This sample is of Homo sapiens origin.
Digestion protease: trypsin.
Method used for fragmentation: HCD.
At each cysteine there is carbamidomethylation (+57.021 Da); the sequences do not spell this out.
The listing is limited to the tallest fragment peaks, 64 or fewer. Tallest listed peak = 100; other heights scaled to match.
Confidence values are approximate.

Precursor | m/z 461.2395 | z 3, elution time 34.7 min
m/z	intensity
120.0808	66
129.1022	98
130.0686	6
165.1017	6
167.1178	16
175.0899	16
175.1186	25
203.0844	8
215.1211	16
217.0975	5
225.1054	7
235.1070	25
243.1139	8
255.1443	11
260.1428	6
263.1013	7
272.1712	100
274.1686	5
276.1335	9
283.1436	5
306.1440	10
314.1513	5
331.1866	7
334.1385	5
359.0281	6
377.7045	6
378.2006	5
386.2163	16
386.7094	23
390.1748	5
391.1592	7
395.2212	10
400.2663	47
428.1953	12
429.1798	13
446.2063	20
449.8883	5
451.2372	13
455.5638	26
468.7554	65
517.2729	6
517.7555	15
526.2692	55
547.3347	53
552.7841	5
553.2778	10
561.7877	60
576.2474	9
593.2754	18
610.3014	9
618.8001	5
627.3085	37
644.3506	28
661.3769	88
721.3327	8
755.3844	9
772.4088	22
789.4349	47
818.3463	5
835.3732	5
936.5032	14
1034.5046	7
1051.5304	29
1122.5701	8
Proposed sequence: KMAN[Deamidated]FQNFKPR, 99%
Mods: deamidation on N4 | Elemental formula: C62H96N18O16S | Calculated mass: 1380.6972 Da | Share of listed intensity explained: 81% | Protein: Hypoxia-inducible factor 1-alpha inhibitor (HIF1AN, Q9NWT6) | Residues: 107-117 | Taxon: Homo sapiens | Order not fixed by the main ion series: none
Fragment ions: y1 (175.12), y2 (272.17), y3 (400.27), y4 (547.33), y4^2 (274.17), y5 (661.38), y6 (789.43), y6^2 (395.22), y7 (936.50), y7^2 (468.76), y8 (1051.53), y8^2 (526.27), y9 (1122.57), y9^2 (561.79), y10^2 (627.31), b2 (260.14), b4 (446.21), b5 (593.28), b6 (721.33), b7 (835.37), y2-NH3 (255.14), y5-NH3 (644.35), y6-NH3 (772.41), y6-NH3^2 (386.71), y8-NH3 (1034.50), y8-NH3^2 (517.76), y9-NH3^2 (553.28), y10-NH3^2 (618.80), b2-NH3 (243.11), b3-NH3 (314.15), b4-H2O (428.20), b4-NH3 (429.18), b5-NH3 (576.25), b7-NH3 (818.35), prec-NH3^3 (455.56), MA-CO internal (175.09), MA internal (203.08), N[Deamidated]F-CO internal (235.11), N[Deamidated]F internal (263.10), FQ internal (276.13), AN[Deamidated]F internal (334.14), FQN internal (390.17), N[Deamidated]FQ internal (391.16), immonium F (120.08)